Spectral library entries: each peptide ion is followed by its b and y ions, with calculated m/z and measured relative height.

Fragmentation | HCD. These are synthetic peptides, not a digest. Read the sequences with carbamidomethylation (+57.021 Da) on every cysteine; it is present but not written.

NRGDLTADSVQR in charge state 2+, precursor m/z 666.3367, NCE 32
175.119 29 y1
443.200 43 b4
489.278 100 y4
657.331 29 b6
843.396 71 b8
889.474 29 y8
1061.522 29 y10

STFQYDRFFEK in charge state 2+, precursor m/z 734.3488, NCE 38
147.113 46 y1
189.087 45 b2
336.155 4 b3
423.224 14 y3
464.214 6 b4
566.775 4 y8^2
570.292 12 y4
627.277 2 b5
640.309 7 y9^2
726.393 45 y5
841.420 30 y6
898.405 21 b7
1004.484 100 y7
1045.474 7 b8
1132.542 53 y8
1192.542 4 b9
1279.611 34 y9
1321.585 6 b10

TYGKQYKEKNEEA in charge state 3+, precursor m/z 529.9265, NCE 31
265.118 13 b2
322.140 1 b3
435.229 2 b7^2
499.751 2 b8^2
563.798 2 b9^2
569.772 4 y9^2
578.293 3 b5
590.278 5 y5
620.820 3 b10^2
633.820 5 y10^2
662.331 100 y11^2
685.341 11 b11^2
719.321 8 y6
741.357 4 b6
743.862 29 y12^2
749.862 9 b12^2
847.416 5 y7
1010.479 4 y8
1138.537 1 y9

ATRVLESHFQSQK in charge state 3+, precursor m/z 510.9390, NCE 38
147.113 85 y1
165.100 6 b3^2
275.171 7 y2
329.193 23 b3
362.203 31 y3
387.698 21 y6^2
428.262 11 b4
447.743 95 b8^2
490.262 11 y4
521.277 38 b9^2
541.346 31 b5
585.307 40 b10^2
628.823 19 b11^2
637.330 61 y5
670.388 85 b6
757.420 100 b7
774.389 27 y6
894.479 58 b8

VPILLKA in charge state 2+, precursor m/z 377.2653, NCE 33
197.128 14 b2
218.150 73 y2
279.205 2 y5^2
310.213 4 b3
327.731 100 y6^2
331.234 39 y3
423.297 3 b4
444.318 62 y4
557.402 41 y5
654.455 17 y6

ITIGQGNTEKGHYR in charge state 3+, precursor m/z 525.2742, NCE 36
175.119 29 y1
215.139 39 b2
338.182 24 y2
475.241 7 y3
531.260 28 y9^2
532.263 51 y4
595.289 14 y10^2
623.800 100 y11^2
660.358 35 y5
680.342 28 y12^2
730.866 16 y13^2
789.400 22 y6
890.448 27 y7
1004.491 7 y8
1061.512 38 y9
1246.592 21 y11

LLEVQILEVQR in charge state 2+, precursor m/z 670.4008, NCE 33
175.119 22 y1
227.175 100 b2
303.178 14 y2
322.690 2 y5^2
356.218 70 b3
402.246 31 y3
443.261 3 y7^2
455.286 13 b4
492.795 2 y8^2
531.289 49 y4
583.345 16 b5
644.373 96 y5
696.429 6 b6
757.457 82 y6
885.515 100 y7
984.584 60 y8
1113.626 64 y9
1226.710 5 y10

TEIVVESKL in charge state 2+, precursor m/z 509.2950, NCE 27
132.102 4 y1
231.098 100 b2
260.197 5 y2
344.182 33 b3
347.229 15 y3
394.250 5 y7^2
443.250 11 b4
443.748 2 b8^2
476.271 15 y4
542.318 4 b5
575.340 47 y5
671.361 2 b6
674.408 60 y6
758.393 2 b7
787.492 80 y7
886.488 1 b8
916.535 4 y8

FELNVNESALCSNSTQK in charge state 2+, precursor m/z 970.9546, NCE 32
147.113 6 y1
275.171 6 y2
277.118 100 b2
376.219 8 y3
390.202 19 b3
463.251 22 y4
504.245 23 b4
577.294 13 y5
603.314 16 b5
664.326 26 y6
824.357 56 y7
937.441 35 y8
1008.478 24 y9
1095.510 46 y10
1224.552 22 y11
1338.595 67 y12
1437.664 16 y13
1551.707 12 y14
1664.791 4 y15

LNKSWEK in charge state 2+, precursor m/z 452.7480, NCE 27
147.113 60 y1
228.134 33 b2
396.206 100 y6^2
462.235 10 y3
549.267 80 y4
677.362 100 y5
758.383 10 b6
791.405 73 y6

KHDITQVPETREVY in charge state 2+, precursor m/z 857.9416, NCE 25
266.161 21 b2
381.188 11 b3
494.272 16 b4
595.320 11 b5
667.341 16 y5
717.870 5 b12^2
723.378 11 b6
767.405 42 b13^2
793.894 100 y13^2
822.447 47 b7
893.436 79 y7
992.505 16 y8
1048.542 5 b9
1120.563 11 y9
1221.611 21 y10
1334.695 11 y11
1449.722 16 y12

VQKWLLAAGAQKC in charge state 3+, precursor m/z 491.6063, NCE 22
179.048 10 y1
228.134 16 b2
253.623 5 y4^2
282.134 13 y5^2
307.143 8 y2
317.652 42 y6^2
328.200 5 b5^2
353.171 26 y7^2
356.229 2 b3
384.742 21 b6^2
409.713 8 y8^2
420.261 34 b7^2
435.202 15 y3
455.779 28 b8^2
484.290 9 b9^2
506.239 19 y4
519.808 3 b10^2
542.309 2 b4
563.261 100 y5
583.838 2 b11^2
623.342 31 y11^2
634.298 55 y6
647.885 4 b12^2
655.393 13 b5
687.372 13 y12^2
705.335 34 y7
768.477 14 b6
818.419 3 y8
839.514 13 b7
910.551 3 b8

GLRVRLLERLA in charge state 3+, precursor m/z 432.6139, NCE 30
171.113 31 b2
203.139 9 y2
291.695 72 b5^2
327.214 22 b3
359.240 28 y3
404.779 22 b7^2
435.780 22 y7^2
469.301 59 b8^2
485.314 100 y8^2
488.283 88 y4
582.383 12 b5
601.367 78 y5
714.451 59 y6